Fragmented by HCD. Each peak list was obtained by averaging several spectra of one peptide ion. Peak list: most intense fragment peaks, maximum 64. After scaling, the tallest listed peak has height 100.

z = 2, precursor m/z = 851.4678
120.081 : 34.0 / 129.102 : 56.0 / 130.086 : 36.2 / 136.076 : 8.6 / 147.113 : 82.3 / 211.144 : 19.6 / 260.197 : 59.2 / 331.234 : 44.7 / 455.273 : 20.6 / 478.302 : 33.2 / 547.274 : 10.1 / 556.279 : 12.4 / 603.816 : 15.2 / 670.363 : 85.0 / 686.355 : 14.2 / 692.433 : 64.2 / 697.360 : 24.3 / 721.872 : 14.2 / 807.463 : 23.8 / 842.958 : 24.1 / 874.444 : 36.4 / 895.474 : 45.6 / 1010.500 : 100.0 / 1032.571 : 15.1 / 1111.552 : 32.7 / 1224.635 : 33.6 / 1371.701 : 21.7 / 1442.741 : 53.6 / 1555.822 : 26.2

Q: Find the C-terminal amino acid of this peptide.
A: Lysine, K.

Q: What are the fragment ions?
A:
147.113  y(1) +K
260.197  y(2) +I
331.234  y(3) +A
478.302  y(4) +F
692.433  y(6) +TL
807.463  y(7) +N[Deamidated]
1032.571  y(9) +PQ
455.273  b(4)
670.363  b(6) +TN
895.474  b(8) +PQ
1010.500  b(9) +N[Deamidated]
1111.552  b(10) +T
556.279  b(10) 2+
1224.635  b(11) +L
1371.701  b(12) +F
686.355  b(12) 2+
1442.741  b(13) +A
721.872  b(13) 2+
1555.822  b(14) +I
129.102  y(1)-H2O
130.086  y(1)-NH3
547.274  b(10)-H2O 2+
603.816  b(11)-H2O 2+
842.958  precursor-NH3 2+
120.081  F immonium

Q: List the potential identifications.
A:
  RQAVTNPQN[Deamidated]TLFAIK	high, 99%

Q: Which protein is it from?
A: Chaperone protein DnaK (dnaK, P0A6Y8), residues 56 to 70.

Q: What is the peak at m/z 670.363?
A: What appears at m/z 670.363 is b(6), namely the first 6 residues (RQAVTN), charge 1+.